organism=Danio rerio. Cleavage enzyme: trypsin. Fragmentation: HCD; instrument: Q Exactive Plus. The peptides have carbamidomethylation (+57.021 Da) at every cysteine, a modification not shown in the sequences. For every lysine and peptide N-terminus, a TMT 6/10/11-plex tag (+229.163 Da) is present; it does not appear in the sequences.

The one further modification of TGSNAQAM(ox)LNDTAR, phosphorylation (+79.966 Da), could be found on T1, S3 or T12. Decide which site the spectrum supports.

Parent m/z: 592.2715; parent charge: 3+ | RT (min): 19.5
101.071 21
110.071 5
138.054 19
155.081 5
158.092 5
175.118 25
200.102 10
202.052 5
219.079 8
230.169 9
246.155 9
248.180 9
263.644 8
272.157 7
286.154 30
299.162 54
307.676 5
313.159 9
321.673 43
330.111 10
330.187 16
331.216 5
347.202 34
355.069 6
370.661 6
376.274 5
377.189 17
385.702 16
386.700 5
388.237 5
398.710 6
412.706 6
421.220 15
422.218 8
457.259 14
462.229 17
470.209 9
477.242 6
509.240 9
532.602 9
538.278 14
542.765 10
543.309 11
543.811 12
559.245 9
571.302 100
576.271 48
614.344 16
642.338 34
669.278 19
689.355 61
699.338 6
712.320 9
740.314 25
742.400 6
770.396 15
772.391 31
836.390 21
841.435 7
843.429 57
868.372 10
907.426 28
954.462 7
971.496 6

The residue carrying it is S3: TGS(ph)NAQAM(ox)LNDTAR. Fits S3, not T1: b(1) at 331.216 and b(2) at 388.237. The site that agrees with y(3) at 347.202, y(5) at 576.271 and y(6) at 689.355 is S3 and not T12.

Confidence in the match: 99%
Peaks accounted for: 175.12 -> y(1) +R; 246.16 -> y(2) +A; 347.20 -> y(3) +T; 462.23 -> y(4) +D; 576.27 -> y(5) +N; 689.36 -> y(6) +L; 836.39 -> y(7) +M(ox); 907.43 -> y(8) +A; 331.22 -> b(1) +T; 388.24 -> b(2) +G; 669.28 -> b(4) +S(ph)N; 740.31 -> b(5) +A; 868.37 -> b(6) +Q; 158.09 -> y(1)-NH3; 559.25 -> y(5)-NH3; 772.39 -> y(7)-CH4SO; 843.43 -> y(8)-CH4SO; 509.24 -> y(9)-H2O 2+; 457.26 -> b(3)-H3PO4; 571.30 -> b(4)-H3PO4; 642.34 -> b(5)-H3PO4; 770.40 -> b(6)-H3PO4; 841.44 -> b(7)-H3PO4; 712.32 -> a(5); 200.10 -> internal AQ; 219.08 -> internal AM(ox); 101.07 -> immonium Q; 230.17 -> tag ion